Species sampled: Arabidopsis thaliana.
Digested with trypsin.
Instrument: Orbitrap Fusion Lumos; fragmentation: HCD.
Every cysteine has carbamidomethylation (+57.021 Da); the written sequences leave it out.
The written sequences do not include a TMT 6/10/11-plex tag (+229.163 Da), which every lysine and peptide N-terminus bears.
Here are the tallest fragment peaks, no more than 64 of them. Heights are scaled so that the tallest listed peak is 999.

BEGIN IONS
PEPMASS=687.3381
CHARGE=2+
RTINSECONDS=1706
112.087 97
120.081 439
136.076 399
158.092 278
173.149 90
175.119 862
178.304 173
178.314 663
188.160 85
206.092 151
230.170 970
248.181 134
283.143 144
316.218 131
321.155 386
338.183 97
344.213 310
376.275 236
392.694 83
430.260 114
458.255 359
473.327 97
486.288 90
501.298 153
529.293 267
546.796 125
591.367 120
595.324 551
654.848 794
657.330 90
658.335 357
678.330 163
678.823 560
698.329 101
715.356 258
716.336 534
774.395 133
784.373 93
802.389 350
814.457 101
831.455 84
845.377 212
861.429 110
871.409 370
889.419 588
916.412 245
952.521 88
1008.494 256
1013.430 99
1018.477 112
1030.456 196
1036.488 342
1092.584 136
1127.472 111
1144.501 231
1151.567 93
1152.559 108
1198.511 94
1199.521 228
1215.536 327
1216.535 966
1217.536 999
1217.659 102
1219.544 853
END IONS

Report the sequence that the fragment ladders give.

The precursor has m/z 687.3381 and charge 2+, which gives a neutral mass of 1372.662 Da.

y series (read from the C-terminus; start 19.018, water plus a proton):
y1 175.119: +156.101 = R
y2 338.183: +163.064 = Y
y? 716.336: +378.153 = a gap, left open
y? 845.377: +129.041 = E
y? 916.412: +71.035 = A
y? 1030.456: +114.044 = N
The whole peptide (MH+) lies 343.21 above the last y ion, matching N with the terminal +229.16

The b ions, taken from the N-terminus, build up from a proton (1.007):
b1 344.213: +343.206 = N with the terminal +229.16
b2 458.255: +114.042 = N
b3 529.293: +71.038 = A
b4 658.335: +129.042 = E
b5 715.356: +57.021 = G
b6 802.389: +87.033 = S
b7 889.419: +87.030 = S
b8 1036.488: +147.069 = F
From the final b ion to the whole peptide (MH+ minus water): 319.17 = a gap that may be R + Y (this step gives no order)

The peptide matched here is NNAEGSSFYR; its mass is calculated as 1372.657 Da.

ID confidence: very high
Annotated peaks: imm R-NH3 112.087, imm F 120.081, imm Y 136.076, y1-NH3 158.092, y1 175.119, intact tag 230.170, a1 316.218, y2-NH3 321.155, y2 338.183, b1 344.213, a2 430.260, b2 458.255, a3 501.298, b3 529.293, b4 658.335, prec-H2O^2+ 678.330, prec-NH3^2+ 678.823, b5-NH3 698.329, b5 715.356, y6 716.336, a6 774.395, b6-H2O 784.373, b6 802.389, y7 845.377, a7 861.429, b7-H2O 871.409, b7 889.419, y8 916.412, a8 1008.494, y9-NH3 1013.430, b8-H2O 1018.477, y9 1030.456, b8 1036.488